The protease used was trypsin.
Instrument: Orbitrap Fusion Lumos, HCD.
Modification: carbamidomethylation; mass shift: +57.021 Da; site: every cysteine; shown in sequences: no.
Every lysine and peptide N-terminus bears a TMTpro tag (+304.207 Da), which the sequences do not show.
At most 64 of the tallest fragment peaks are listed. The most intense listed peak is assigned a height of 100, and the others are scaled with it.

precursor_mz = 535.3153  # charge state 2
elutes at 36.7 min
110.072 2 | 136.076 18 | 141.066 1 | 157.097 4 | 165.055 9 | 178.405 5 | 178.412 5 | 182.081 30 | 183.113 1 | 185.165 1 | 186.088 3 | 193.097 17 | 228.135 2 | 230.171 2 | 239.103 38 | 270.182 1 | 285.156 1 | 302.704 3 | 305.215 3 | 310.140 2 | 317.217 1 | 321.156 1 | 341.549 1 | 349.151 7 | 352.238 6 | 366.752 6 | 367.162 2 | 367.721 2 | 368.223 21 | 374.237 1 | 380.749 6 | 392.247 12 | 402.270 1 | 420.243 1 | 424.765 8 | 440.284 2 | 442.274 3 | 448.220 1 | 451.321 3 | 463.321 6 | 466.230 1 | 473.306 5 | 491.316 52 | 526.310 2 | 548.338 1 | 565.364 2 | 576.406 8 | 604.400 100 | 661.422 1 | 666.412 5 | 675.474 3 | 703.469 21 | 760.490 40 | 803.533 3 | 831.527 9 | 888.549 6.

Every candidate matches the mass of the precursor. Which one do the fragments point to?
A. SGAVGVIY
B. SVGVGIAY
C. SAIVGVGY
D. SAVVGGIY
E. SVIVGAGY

Candidate E. b and y ion matches: 3 for A, 5 for B, 5 for C, 4 for D and 12 for E.

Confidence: 0.99
Ion assignments:
m/z 604.400: b3
m/z 491.316: b2
m/z 760.490: b5
m/z 239.103: y2
m/z 182.081: y1
m/z 703.469: b4
m/z 136.076: imm. Y
m/z 392.247: b1
m/z 831.527: b6
m/z 576.406: a3
m/z 349.151: y4-H2O
m/z 463.321: a2
m/z 888.549: b7
m/z 473.306: b2-H2O
m/z 157.097: int VG
m/z 803.533: a6
m/z 186.088: int GAG
m/z 675.474: a4
m/z 305.215: tag ion
m/z 310.140: y3
m/z 526.310: p-H2O++
m/z 228.135: int VGA
m/z 367.162: y4
m/z 285.156: int VGAG
m/z 466.230: y5
m/z 270.182: int IVG